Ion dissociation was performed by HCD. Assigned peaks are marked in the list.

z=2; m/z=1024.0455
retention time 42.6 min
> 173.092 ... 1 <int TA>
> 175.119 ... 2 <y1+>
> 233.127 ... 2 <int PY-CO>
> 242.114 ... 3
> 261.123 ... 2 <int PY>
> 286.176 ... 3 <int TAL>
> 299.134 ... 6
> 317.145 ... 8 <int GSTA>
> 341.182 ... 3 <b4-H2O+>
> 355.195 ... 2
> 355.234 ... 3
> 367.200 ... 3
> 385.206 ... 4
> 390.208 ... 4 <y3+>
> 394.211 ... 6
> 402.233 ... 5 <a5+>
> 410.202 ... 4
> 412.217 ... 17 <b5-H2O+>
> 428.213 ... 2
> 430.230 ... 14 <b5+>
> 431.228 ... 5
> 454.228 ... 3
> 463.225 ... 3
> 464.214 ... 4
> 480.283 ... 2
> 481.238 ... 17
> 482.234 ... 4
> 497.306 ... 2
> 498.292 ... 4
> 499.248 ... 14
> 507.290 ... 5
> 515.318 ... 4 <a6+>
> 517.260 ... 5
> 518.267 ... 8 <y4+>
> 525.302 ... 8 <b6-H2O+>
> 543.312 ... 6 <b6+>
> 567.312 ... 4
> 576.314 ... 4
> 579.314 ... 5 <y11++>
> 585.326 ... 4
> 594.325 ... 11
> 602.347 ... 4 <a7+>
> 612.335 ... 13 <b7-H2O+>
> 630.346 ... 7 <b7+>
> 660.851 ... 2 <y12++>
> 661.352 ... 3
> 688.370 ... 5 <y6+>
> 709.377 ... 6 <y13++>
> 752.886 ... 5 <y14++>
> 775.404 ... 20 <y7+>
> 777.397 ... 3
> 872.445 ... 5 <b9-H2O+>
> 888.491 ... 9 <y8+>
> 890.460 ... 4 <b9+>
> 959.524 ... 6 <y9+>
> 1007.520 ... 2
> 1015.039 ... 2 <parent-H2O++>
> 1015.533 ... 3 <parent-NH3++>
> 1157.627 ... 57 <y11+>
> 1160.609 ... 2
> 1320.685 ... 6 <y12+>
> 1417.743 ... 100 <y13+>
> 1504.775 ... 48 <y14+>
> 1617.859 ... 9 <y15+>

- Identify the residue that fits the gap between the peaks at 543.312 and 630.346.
  The gap equals 87.034 and corresponds to serine (S), which has a residue mass of 87.032.

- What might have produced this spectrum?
  LGSTALSPYPTAISGLQSQR
Conf.: confident, 99%